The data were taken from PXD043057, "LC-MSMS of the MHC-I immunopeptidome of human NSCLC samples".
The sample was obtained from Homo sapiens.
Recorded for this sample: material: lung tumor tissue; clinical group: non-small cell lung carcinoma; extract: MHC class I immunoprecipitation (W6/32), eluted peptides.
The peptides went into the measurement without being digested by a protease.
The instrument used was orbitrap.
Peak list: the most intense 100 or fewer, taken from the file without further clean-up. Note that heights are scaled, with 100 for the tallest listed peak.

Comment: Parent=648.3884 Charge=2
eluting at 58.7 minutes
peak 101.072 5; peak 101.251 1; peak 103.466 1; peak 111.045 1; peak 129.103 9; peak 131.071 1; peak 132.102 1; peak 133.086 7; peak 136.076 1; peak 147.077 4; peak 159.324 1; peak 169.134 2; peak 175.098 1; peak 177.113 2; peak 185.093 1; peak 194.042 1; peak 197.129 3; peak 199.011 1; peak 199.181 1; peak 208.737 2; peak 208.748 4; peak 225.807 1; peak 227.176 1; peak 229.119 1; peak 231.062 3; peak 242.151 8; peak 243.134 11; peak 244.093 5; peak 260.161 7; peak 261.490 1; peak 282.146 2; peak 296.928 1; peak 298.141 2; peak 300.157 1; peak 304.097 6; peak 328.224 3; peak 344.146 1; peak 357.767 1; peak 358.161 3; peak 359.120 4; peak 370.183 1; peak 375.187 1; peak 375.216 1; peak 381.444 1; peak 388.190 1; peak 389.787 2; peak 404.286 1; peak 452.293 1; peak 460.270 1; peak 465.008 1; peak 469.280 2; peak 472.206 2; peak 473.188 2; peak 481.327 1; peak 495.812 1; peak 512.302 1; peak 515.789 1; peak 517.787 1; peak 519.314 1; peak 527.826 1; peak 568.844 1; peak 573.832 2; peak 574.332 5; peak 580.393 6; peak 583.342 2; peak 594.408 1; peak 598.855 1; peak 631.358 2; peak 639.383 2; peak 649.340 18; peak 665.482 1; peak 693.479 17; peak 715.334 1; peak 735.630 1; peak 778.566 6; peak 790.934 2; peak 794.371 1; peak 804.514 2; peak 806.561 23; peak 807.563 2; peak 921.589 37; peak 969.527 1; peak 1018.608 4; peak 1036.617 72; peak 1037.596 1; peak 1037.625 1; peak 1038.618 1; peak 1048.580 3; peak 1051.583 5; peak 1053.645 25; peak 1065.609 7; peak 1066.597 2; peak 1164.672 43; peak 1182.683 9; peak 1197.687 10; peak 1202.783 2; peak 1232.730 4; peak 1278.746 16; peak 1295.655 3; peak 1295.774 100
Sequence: VPRKVIIDDQL
Chance of being right: 0.99
Mods: none; Monoisotopic mass: 1294.7609 Da; Matched intensity: 67%; Backbone bonds with an ion: 9 of 10; Taxon: Homo sapiens
Fragment assignments: y1 (132.102); y2 (260.161); y3 (375.187); y10^2+ (598.855); b2 (197.129); b4 (481.327); b5 (580.393); b6 (693.479); b7 (806.561); b8 (921.589); b9 (1036.617); b10 (1164.672); y2-H2O (242.151); y2-NH3 (243.134); y3-NH3 (358.161); y4-H2O (472.206); y4-NH3 (473.188); b8-H2O^2+ (452.293); b9-H2O (1018.608); b10-H2O^2+ (573.832); b10-NH3^2+ (574.332); a2 (169.134); a6 (665.482); a7 (778.566); parent-H2O^2+ (639.383); parent (1295.774); II-CO internal (199.181); II internal (227.176); ID internal (229.119); DD internal (231.062); DQ internal (244.093); IDD internal (344.146); DDQ internal (359.120); PRKVI internal (594.408); imm(Q) (101.072); b7 M+1 (807.563); b9 M+1 (1037.625)